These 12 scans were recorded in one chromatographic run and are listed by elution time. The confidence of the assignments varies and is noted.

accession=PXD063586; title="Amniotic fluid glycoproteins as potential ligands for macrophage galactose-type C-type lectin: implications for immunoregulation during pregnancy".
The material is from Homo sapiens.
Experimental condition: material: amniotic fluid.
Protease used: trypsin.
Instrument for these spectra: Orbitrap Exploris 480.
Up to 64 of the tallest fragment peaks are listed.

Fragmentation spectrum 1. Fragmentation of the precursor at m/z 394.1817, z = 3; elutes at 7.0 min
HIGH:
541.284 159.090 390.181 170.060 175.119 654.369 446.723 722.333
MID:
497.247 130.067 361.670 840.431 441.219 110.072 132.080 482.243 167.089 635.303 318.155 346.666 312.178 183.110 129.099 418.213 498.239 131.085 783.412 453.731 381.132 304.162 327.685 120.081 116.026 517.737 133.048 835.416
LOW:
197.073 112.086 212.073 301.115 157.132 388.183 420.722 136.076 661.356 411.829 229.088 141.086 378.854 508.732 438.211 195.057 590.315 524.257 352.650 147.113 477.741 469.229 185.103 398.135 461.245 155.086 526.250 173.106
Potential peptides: none found

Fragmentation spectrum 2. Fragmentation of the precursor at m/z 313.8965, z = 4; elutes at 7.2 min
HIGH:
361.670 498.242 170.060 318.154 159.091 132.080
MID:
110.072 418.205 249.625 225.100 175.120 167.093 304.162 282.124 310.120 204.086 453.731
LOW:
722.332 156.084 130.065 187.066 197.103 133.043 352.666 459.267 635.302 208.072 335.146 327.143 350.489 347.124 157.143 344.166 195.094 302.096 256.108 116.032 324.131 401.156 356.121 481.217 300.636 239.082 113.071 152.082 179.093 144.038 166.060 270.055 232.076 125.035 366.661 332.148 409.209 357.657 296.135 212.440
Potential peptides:
  WC(+57.02)ALSHH(+57.02)ER	75%
Annotation:
110.07: imm(H)
133.04: imm(C(cam))
159.09: imm(W)
175.12: y1
197.10: internal SH-28
212.44: y4(3+)
225.10: internal SH
232.08: internal C(+57.02)A
249.63: y3(2+)
296.14: internal H(+57.02)E-28
304.16: y2
318.15: y4(2+)
324.13: internal H(+57.02)E
332.15: internal HH(+57.02)
352.67: y5-18(2+)
361.67: y5(2+)
409.21: y6-18(2+)
453.73: y7(2+)
481.22: y3-17
498.24: y3
635.30: y4
722.33: y5

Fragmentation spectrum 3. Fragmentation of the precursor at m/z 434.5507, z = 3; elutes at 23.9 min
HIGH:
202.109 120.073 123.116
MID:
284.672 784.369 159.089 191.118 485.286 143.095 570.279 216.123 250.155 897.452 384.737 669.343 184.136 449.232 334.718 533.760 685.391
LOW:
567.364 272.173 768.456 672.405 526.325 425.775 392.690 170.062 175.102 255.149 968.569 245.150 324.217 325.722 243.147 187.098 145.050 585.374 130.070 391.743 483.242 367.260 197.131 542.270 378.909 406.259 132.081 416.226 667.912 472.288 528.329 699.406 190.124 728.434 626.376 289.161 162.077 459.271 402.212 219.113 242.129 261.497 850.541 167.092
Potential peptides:
  AFWLDVSH(+57.02)NR	90%
Calculated monoisotopic mass: 1300.6313 Da
Mass error: -0.8 ppm
Explained intensity: 25%
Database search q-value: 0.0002
Annotation:
159.09: imm(W)
191.12: a2
219.11: b2
242.13: y3(2+)
289.16: y2
392.69: y6(2+)
449.23: y7(2+)
483.24: y3
533.76: y8-17(2+)
542.27: y8(2+)
570.28: y4
669.34: y5
784.37: y6
897.45: y7

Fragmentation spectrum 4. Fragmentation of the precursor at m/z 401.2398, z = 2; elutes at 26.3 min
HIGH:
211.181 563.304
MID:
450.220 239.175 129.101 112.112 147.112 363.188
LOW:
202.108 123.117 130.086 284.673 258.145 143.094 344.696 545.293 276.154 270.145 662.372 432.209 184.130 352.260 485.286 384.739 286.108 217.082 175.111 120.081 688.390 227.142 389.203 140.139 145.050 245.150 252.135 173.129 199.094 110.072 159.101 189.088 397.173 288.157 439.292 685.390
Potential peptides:
  (+26.02)-LVLSSEK	80%
Annotation:
112.11: a1
129.10: y1-18
130.09: y1-17
147.11: y1
189.09: internal SE-28
211.18: a2
217.08: internal SE
239.18: b2
258.15: y2-18
270.15: internal LSS-18
276.15: y2
288.16: internal LSS
352.26: b3
363.19: y3
432.21: y4-18
439.29: b4
450.22: y4
545.29: y5-18
563.30: y5
662.37: y6

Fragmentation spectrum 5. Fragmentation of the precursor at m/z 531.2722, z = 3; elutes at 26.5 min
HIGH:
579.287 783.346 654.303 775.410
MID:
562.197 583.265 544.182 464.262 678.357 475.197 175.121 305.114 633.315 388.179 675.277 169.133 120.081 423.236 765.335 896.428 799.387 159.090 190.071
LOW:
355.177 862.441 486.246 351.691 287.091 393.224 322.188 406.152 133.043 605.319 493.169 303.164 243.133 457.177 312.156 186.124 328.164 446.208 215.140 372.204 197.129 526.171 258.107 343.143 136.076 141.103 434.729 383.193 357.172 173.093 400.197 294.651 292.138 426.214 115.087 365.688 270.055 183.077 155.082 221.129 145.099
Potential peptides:
  (+57.02)-WKNFPSPVDAAFR	45%
  WK(+57.02)NFPSPVDAAFR	25%
Too few site-determining ions to place the modification firmly.
Annotation (best match):
120.08: imm(F)
159.09: imm(W)
169.13: internal PV-28
175.12: y1
197.13: internal PV
258.11: internal DAA
312.16: internal PVD
322.19: y2
355.18: b2-17
357.17: b5-17(2+)
365.69: b5(2+)
372.20: b2
383.19: internal PVDA
393.22: y3
400.20: b6-18(2+)
464.26: y4
486.25: b3
579.29: y5
605.32: a4
633.32: b4
678.36: y6
775.41: y7
799.39: b6-18
862.44: y8

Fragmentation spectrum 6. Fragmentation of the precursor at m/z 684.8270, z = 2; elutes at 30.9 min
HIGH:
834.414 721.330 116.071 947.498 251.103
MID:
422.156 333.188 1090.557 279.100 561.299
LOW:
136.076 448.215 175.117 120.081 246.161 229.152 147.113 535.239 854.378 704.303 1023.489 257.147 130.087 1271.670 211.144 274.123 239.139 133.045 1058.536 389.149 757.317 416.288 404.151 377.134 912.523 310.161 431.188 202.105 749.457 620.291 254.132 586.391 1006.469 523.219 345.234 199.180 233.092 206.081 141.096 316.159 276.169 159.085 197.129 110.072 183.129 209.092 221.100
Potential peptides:
  DYE(+14.02)LLC(+57.02)LDGTR	90%
Calculated monoisotopic mass: 1367.6391 Da
Mass error: +0.2 ppm
Explained intensity: 74%
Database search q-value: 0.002
Annotation:
133.05: imm(C(cam))
136.08: imm(Y)
175.12: y1
251.10: a2
274.12: internal LC(+57.02)
276.17: y2
279.10: b2
316.16: y3-17
333.19: y3
389.15: internal C(+57.02)LD
422.16: b3
431.19: y4-17
448.22: y4
535.24: b4
561.30: y5
704.30: y6-17
721.33: y6
834.41: y7
947.50: y8
1090.56: y9

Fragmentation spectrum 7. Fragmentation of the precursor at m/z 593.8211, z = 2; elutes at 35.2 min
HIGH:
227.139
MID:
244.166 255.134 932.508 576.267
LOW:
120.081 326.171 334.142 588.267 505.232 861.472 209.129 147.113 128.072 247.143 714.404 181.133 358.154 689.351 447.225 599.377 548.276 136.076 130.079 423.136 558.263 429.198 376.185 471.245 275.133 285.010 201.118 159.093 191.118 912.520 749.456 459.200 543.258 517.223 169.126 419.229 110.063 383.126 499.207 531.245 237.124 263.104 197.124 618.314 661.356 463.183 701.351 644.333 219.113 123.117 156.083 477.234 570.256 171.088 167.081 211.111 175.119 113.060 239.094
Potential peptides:
  (+26.02)-EVAFDLEIPK	90%
Calculated monoisotopic mass: 1185.6281 Da
Mass error: -0.4 ppm
Explained intensity: 69%
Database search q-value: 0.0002
Annotation:
120.08: imm(F)
128.07: a1
147.11: y1
191.12: internal AF-28
219.11: internal AF
227.14: a2
237.12: b2-18
244.17: y2
255.13: b2
263.10: internal FD
326.17: b3
334.14: internal AFD
376.19: internal FDL
447.23: internal AFDL
471.25: internal DLEI
505.23: internal FDLE
570.26: b5-18
588.27: b5
599.38: y5
701.35: b6
714.40: y6
861.47: y7
932.51: y8

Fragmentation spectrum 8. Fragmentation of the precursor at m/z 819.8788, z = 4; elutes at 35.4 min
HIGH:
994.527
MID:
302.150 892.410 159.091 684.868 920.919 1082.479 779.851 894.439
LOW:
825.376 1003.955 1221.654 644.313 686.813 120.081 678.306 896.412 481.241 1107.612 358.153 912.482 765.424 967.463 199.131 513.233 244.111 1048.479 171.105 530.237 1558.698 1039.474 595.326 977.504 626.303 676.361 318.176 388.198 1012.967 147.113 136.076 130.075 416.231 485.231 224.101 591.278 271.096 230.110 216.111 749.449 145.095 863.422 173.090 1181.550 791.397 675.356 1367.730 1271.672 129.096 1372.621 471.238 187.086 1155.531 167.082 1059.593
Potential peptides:
  DGWH(+57.02)SWPIAHQWPQGPSAVDAAFSWEEK	15%
  DGWHSWPIAH(+57.02)QWPQGPSAVDAAFSWEEK	15%
Too few site-determining ions to place the modification firmly.
Annotation (best match):
120.08: imm(F)
147.11: y1
159.09: imm(W)
591.28: y4
678.31: y5
686.81: b11(2+)
779.85: b12(2+)
825.38: y6
892.41: b14(2+)
896.41: y7
920.92: b15(2+)
967.46: y8
1003.96: b17-18(2+)
1012.97: b17(2+)
1039.47: b18-18(2+)
1048.48: b18(2+)
1082.48: y9
1155.53: b20(2+)
1181.55: y10
1372.62: b11
1558.70: b12

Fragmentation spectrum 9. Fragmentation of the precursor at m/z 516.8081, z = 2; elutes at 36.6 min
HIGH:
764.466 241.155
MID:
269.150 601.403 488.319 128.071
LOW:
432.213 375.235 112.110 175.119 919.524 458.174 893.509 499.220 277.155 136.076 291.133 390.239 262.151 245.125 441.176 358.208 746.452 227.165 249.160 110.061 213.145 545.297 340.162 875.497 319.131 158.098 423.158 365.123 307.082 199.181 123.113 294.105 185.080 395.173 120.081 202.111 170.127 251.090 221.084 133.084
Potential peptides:
  (+26.02)-LEYLLLSR	85%
Calculated monoisotopic mass: 1031.6015 Da
Mass error: +0.1 ppm
Explained intensity: 80%
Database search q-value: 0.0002
Annotation:
112.11: a1
136.08: imm(Y)
175.12: y1
241.16: a2
245.13: y2-17
249.16: internal YL-28
262.15: y2
269.15: b2
277.16: internal YL
358.21: y3-17
375.24: y3
390.24: internal YLL
432.21: b3
488.32: y4
545.30: b4
601.40: y5
746.45: y6-18
764.47: y6
875.50: y7-18
893.51: y7

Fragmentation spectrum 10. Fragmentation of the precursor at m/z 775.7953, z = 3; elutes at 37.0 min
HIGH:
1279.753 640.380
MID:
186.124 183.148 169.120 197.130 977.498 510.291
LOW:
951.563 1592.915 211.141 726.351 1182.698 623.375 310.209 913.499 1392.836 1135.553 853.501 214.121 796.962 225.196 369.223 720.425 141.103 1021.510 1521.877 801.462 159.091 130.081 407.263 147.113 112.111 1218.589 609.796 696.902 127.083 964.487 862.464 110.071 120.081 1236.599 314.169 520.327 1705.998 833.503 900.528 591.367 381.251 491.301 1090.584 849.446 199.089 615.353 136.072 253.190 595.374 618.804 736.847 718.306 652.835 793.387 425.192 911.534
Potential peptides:
  NVPLPVIAELPPK(+57.02)VSVFVPPR	75%
Annotation:
120.08: imm(F)
186.12: a2
197.13: internal VP
214.12: b2
314.17: internal IAE
369.22: y3
381.25: internal PVIA
407.26: internal VPLP
510.29: internal PVIAE
623.38: internal PVIAEL
640.38: y11(2+)
796.96: y14(2+)
801.46: y7
853.50: y15(2+)
900.53: y8
951.56: y17(2+)
1182.70: y10
1279.75: y11
1392.84: y12
1521.88: y13
1592.92: y14
1706.00: y15

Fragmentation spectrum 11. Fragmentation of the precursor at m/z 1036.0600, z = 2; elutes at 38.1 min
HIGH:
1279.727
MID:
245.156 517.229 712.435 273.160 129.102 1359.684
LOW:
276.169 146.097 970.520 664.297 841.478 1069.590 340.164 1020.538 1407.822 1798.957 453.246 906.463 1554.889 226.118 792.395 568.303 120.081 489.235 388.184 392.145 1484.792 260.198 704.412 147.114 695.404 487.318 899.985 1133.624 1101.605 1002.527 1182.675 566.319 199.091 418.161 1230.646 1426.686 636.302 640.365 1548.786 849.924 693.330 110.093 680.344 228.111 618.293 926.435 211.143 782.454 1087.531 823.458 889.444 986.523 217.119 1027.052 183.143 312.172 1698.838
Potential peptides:
  (+26.02)-VFDEFKPLVEEPQNLIK	30%
Annotation:
120.08: imm(F)
129.10: y1-18
147.11: y1
211.14: internal PL
226.12: internal PQ
260.20: y2
273.16: b2
276.17: internal FK
340.16: internal PQN
388.18: b3
392.15: internal FDE
453.25: internal PQNL
487.32: y4
489.24: a4
517.23: b4
636.30: a5
640.37: y11(2+)
664.30: b5
680.34: b11(2+)
695.40: y6-17
704.41: y12(2+)
712.44: y6
792.40: b6
823.46: y7-18
841.48: y7
849.92: b14(2+)
889.44: b7
899.99: y15(2+)
906.46: b15(2+)
970.52: y8
1002.53: b8
1027.05: prec-18(2+)
1069.59: y9
1101.61: b9
1182.68: y10
1230.65: b10
1279.73: y11
1359.68: b11
1407.82: y12
1554.89: y13
1698.84: b14
1798.96: y15

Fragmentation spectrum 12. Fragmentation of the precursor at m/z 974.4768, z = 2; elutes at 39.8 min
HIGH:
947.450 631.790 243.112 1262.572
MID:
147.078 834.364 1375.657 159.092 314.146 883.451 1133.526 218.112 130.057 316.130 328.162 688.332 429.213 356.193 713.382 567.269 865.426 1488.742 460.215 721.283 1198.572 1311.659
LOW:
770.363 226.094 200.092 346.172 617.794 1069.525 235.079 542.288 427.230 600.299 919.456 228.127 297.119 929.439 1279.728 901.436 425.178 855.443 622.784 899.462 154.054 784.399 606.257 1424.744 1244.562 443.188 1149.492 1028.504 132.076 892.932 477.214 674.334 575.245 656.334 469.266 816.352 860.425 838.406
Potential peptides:
  SM(+15.99)GGKEDLIWELLNQAQ	99%
Calculated monoisotopic mass: 1946.9408 Da
Mass error: -0.9 ppm
Explained intensity: 71%
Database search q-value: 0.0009
Cleavage: one end was not made by the enzyme
Annotation:
147.08: y1
159.09: imm(W)
218.11: y2
314.15: internal NQA
316.13: internal WE
328.16: y3-18
346.17: y3
356.19: internal LNQ
427.23: internal LNQA
429.21: internal IWE
443.19: y4-17
460.22: y4
477.21: b5
567.27: b10(2+)
606.26: b6
622.78: b11-18(2+)
631.79: b11(2+)
688.33: b12(2+)
721.28: b7
770.36: b8-64
816.35: b8-18
834.36: b8
883.45: b9-64
892.93: b16-17(2+)
901.44: b16(2+)
919.46: a9
929.44: b9-18
947.45: b9
1069.53: b10-64
1133.53: b10
1198.57: b11-64
1244.56: b11-18
1262.57: b11
1311.66: b12-64
1375.66: b12
1424.74: b13-64
1488.74: b13